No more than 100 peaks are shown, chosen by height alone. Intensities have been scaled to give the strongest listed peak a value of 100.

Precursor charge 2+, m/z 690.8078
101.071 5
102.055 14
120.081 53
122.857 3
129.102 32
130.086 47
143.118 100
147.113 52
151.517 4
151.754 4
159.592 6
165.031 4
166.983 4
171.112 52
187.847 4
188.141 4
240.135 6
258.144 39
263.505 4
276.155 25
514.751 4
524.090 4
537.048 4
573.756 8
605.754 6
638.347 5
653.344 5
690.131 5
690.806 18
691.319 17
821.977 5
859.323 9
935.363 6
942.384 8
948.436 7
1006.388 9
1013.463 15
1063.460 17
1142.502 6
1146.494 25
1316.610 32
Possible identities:
- AVM[+15.9949]DDFAAFVEK with a sodium ion in place of a proton (+21.982 Da); the site is not settled	0.90
Source protein: Albumin (ALB, P02768); Protein positions: 570-581; Taxon: Homo sapiens
Fragment annotation: y1+ at 147.113, y2+ at 276.155, y8+ at 948.436, y9+ at 1063.460, y10++ at 605.754, b2+ at 171.112, b8+ at 859.323, b9+ at 1006.388, y1-H2O+ at 129.102, y1-NH3+ at 130.086, y2-H2O+ at 258.144, y10-CH4SO++ at 573.756, a2+ at 143.118, p++ at 690.806, Imm-E at 102.055, Imm-F at 120.081

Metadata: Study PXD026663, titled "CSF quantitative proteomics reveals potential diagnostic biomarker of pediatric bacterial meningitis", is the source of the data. Sample species: Homo sapiens. Sample details: material: cerebrospinal fluid. The protease here was trypsin. Instrument | Q Exactive. The peak lists were processed by MaxQuant, which moves fragments of known charge to their 1+ m/z.